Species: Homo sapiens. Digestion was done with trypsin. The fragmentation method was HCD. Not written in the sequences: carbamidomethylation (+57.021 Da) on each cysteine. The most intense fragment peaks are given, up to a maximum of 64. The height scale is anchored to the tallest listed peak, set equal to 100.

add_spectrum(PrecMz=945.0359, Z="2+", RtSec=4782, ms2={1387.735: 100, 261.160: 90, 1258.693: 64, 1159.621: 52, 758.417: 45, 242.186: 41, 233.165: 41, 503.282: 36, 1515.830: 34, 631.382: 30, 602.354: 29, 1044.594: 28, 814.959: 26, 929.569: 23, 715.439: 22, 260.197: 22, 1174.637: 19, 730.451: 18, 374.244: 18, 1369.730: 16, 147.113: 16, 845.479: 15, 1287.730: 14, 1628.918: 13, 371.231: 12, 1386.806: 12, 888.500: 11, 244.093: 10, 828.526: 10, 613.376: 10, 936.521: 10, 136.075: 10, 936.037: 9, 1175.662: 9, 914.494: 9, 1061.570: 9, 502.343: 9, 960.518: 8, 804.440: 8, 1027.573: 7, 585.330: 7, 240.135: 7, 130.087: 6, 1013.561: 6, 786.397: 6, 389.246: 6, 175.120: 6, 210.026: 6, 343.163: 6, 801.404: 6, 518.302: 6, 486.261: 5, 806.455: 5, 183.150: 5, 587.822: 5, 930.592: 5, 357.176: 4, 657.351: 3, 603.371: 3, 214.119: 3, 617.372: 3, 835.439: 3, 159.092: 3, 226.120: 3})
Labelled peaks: 130.087 (y1-NH3) | 147.113 (y1) | 214.119 (internal VN) | 233.165 (a2) | 242.186 (y2-H2O) | 244.093 (internal NE) | 260.197 (y2) | 261.160 (b2) | 343.163 (internal VNE) | 357.176 (internal NEL) | 371.231 (y3-H2O) | 374.244 (b3) | 389.246 (y3) | 486.261 (y4-NH3) | 502.343 (b4) | 503.282 (y4) | 518.302 (internal FLKE) | 585.330 (y5-NH3) | 587.822 (b10²⁺) | 602.354 (y5) | 613.376 (b5-H2O) | 631.382 (b5) | 715.439 (y6) | 730.451 (b6) | 758.417 (y13²⁺) | 806.455 (y14-NH3²⁺) | 814.959 (y14²⁺) | 828.526 (y7) | 845.479 (b7) | 888.500 (y15²⁺) | 929.569 (y8) | 936.037 (prec-H2O²⁺) | 936.521 (prec-NH3²⁺) | 960.518 (b8) | 1027.573 (y9-NH3) | 1044.594 (y9) | 1159.621 (y10) | 1174.637 (b10) | 1258.693 (y11) | 1287.730 (b11) | 1369.730 (y12-H2O) | 1386.806 (b12) | 1387.735 (y12) | 1515.830 (y13) | 1628.918 (y14)
Peptide: IFLKEVN[Deamidated]DTLLVNELK [near certain, 99%]
PTMs: deamidation on N7 | Theoretical neutral mass: 1888.0557 Da | Precursor error: +0.8 ppm | From protein: Periostin (POSTN, Q15063) | Residues: 593-608 | Taxon: Homo sapiens | Order not shown by the fragments: none